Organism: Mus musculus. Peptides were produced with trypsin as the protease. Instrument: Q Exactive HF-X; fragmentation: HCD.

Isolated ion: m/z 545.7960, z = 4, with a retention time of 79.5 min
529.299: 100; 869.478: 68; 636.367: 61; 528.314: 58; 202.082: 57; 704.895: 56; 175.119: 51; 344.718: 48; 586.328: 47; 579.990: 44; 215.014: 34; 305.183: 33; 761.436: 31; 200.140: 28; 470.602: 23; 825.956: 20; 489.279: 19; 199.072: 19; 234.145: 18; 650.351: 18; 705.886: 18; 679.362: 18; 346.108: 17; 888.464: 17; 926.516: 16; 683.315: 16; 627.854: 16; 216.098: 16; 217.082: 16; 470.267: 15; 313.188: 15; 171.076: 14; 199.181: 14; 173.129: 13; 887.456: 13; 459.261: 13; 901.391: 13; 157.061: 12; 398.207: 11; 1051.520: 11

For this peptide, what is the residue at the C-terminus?
Arginine (R).

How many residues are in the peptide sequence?
Peptide length = 19 residues.

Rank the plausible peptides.
GASNLSELHQLLNDIMIRR
Conf.: confident

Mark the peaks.
175.12: y_1, 216.10: b_3, 344.72: y_5(2+), 470.27: y_11(3+), 470.60: y_11(3+) M+1, 579.99: y_14(3+), 627.85: y_10-NH3(2+), 636.37: y_10(2+), 704.90: y_11(2+), 761.44: y_12(2+), 825.96: y_13(2+), 869.48: y_14(2+)

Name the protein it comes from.
DNA annealing helicase and endonuclease ZRANB3 (Zranb3, Q6NZP1), residues 238 to 256.

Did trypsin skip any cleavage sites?
Uncut after R18; total 1.

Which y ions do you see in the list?
y1, y5, y10, y11, y12, y13 and y14.

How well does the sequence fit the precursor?
m/z (calc) = 545.7956; error = +0.8 ppm.